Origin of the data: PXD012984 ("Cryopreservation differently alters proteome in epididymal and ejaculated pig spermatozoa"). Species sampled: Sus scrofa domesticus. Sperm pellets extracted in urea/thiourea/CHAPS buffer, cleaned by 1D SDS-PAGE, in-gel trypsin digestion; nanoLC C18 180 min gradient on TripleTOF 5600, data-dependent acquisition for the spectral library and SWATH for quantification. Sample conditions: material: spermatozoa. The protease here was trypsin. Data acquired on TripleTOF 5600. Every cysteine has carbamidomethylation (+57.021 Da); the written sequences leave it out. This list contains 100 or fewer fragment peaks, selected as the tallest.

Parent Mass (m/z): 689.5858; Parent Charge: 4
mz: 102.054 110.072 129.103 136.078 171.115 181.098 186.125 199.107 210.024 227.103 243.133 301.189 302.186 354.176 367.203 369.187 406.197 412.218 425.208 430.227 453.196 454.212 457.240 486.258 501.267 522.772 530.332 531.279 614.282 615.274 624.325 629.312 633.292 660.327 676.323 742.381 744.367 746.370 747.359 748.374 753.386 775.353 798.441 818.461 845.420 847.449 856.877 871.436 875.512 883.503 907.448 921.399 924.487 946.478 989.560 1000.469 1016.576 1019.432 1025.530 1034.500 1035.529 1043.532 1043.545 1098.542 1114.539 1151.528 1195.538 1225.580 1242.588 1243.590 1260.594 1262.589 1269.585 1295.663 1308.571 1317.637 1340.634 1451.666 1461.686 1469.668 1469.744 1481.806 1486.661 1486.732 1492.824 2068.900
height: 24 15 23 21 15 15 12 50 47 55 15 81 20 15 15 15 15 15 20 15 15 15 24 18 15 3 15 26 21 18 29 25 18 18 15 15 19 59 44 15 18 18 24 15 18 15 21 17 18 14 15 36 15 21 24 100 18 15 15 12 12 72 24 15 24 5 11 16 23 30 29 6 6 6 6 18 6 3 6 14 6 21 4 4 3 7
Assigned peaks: 301.189 (y3 +PGK) | 430.227 (y4 +E) | 531.279 (y5 +T) | 746.370 (y7 +SQ) | 845.420 (y8 +V) | 946.478 (y9 +T) | 1043.532 (y10 +P) | 748.374 (y14++) | 227.103 (b2 +EP) | 1260.594 (b10) | 129.103 (y1-H2O) | 186.125 (y2-H2O) | 412.218 (y4-H2O) | 1025.530 (y10-H2O) | 614.282 (b5-H2O) | 742.381 (b6-H2O) | 871.436 (b7-H2O) | 1000.469 (b8-H2O) | 1114.539 (b9-NH3) | 1242.588 (b10-H2O) | 1243.590 (b10-NH3) | 1340.634 (b11-NH3) | 1469.668 (b12-NH3) | 102.054 (a1) | 199.107 (a2) | 243.133 (internal-IE) | 406.197 (internal-YIE) | 453.196 (internal-EPEP) | 136.078 (imm(Y))
Candidate: EPYIEKEELEPEPEPTVSQTEPGK - 0.90
PTMs: none | Molecular formula: C121H187N27O46 | Calculated monoisotopic mass: 2754.3124 Da | Precursor error: +0.6 ppm | Matched intensity: 48% | Residues the ladder does not order: E1-P2, Y3-E10, P11-E14, S18-Q19, P22-K24